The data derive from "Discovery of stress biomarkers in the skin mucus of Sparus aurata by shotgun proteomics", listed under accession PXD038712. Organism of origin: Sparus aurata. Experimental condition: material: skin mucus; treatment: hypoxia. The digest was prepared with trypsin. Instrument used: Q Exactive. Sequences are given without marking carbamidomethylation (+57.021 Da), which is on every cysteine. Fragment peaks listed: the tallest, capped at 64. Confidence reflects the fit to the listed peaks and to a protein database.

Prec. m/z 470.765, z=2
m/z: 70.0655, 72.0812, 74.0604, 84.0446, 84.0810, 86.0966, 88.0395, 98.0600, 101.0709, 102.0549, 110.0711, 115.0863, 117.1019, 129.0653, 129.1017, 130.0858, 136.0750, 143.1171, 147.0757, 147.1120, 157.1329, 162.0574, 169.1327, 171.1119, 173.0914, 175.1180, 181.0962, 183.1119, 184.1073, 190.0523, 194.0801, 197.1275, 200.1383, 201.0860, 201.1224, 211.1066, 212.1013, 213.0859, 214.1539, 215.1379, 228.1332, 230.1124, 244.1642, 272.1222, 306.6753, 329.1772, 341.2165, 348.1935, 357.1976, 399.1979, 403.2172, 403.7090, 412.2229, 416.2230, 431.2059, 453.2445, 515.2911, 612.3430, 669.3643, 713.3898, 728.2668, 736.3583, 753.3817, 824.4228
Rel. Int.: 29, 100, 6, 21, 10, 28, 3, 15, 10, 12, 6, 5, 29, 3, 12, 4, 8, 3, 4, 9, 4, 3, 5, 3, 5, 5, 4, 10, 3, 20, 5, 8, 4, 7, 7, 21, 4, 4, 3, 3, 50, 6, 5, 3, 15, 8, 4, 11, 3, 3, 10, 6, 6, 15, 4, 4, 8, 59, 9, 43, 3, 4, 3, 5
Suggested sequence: VQTPVSGPR
Match probability: 0.99
Formula: C40H69N13O13; Cleavages seen: 5 of 8; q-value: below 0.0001; Precursor neutral mass: 939.515 Da
Ion assignments:
* 175.1180 = y1
* 416.2230 = y4
* 515.2911 = y5
* 306.6753 = y6(2+)
* 713.3898 = y7
* 357.1976 = y7(2+)
* 228.1332 = b2
* 329.1772 = b3
* 399.1979 = y4-NH3
* 348.1935 = y7-H2O(2+)
* 824.4228 = y8-NH3
* 412.2229 = y8-H2O(2+)
* 211.1066 = b2-NH3
* 200.1383 = a2
* 169.1327 = int(PV-CO)
* 197.1275 = int(PV)
* 212.1013 = int(QT-H2O)
* 230.1124 = int(QT)
* 70.0655 = Imm-P
* 72.0812 = Imm-V
* 74.0604 = Imm-T
* 84.0446 = Imm-Q-NH3
* 101.0709 = Imm-Q